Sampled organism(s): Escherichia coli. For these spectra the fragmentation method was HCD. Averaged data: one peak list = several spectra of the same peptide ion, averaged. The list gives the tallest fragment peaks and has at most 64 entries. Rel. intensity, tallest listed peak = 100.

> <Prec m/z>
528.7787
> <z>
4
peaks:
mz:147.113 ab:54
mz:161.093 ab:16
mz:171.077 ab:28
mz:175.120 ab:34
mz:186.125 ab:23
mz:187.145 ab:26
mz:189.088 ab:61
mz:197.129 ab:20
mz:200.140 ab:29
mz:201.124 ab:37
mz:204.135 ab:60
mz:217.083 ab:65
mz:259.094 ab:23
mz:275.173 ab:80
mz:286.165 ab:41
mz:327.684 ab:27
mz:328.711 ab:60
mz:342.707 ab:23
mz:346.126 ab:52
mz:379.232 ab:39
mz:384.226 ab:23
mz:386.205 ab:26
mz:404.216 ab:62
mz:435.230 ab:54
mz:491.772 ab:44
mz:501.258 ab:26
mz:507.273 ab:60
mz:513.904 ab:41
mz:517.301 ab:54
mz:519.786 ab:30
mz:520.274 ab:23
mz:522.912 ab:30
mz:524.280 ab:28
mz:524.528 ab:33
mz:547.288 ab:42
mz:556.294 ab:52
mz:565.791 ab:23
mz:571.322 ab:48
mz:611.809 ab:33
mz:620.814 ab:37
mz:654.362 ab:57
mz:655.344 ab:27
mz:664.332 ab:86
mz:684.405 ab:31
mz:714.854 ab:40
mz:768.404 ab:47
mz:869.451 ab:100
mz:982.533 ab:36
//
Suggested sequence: AKKQDLTSEEITNHIEAGK - near certain
Calculated monoisotopic mass: 2111.0859 Da; Explained intensity: 77%
Explained peaks:
- 147.113: y1
- 204.135: y2
- 275.173: y3
- 404.216: y4
- 517.301: y5
- 654.362: y6
- 327.684: y6++
- 768.404: y7
- 869.451: y8
- 435.230: y8++
- 982.533: y9
- 491.772: y9++
- 556.294: y10++
- 620.814: y11++
- 664.332: y12++
- 714.854: y13++
- 200.140: b2
- 571.322: b5
- 286.165: b5++
- 684.405: b6
- 342.707: b6++
- 565.791: b10++
- 186.125: y2-H2O
- 386.205: y4-H2O
- 547.288: y10-H2O++
- 611.809: y11-H2O++
- 384.226: b7-H2O++
- 524.280: prec-H2O++++
- 524.528: prec-NH3++++
- 161.093: internal-TS-CO
- 171.077: internal-TS-H2O
- 189.088: internal-TS
- 217.083: internal-SE
- 259.094: internal-EE
- 346.126: internal-SEE